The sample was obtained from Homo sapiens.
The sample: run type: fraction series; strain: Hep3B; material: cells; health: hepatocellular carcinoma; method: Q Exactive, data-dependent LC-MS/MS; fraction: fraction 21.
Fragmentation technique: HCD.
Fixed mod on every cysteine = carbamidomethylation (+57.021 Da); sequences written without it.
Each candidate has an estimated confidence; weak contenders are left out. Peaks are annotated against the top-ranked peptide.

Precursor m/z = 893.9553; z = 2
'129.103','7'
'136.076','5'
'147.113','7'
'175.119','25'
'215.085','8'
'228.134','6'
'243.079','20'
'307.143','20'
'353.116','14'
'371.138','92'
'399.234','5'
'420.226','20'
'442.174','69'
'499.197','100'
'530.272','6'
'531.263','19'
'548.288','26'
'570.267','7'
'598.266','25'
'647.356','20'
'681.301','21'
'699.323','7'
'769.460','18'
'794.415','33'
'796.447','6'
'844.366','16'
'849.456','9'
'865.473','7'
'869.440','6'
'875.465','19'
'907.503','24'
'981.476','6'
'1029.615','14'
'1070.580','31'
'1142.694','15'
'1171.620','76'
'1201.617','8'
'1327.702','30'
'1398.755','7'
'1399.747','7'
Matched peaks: y1 +K 147.113 | y2 +C 307.143 | y3 +L 420.226 | y4 +Q 548.288 | y5 +V 647.356 | y6 +F 794.415 | y7 +L 907.503 | y8 +Y 1070.580 | y9 +T 1171.620 | y11 +GV 1327.702 | y12 +A 1398.755 | y1-H2O 129.103 | y4-H2O 530.272 | y4-NH3 531.263 | b3-NH3 371.138 | b4-NH3 442.174 | b5-NH3 499.197 | b6-NH3 598.266 | b7-NH3 699.323 | int VQ 228.134 | Imm-Y 136.076 | y12 13C 1399.747
Assignment: CVQAGVTYLFVQLCK isolated at M+1
Probability correct: 0.90
Alternatives: none
Modifications: only the fixed ones | Formula: C80H128N20O22S2 | Measured neutral mass: 1785.896 Da (M+1 peak) | Order not shown by the fragments: C1-Q3, G5-V6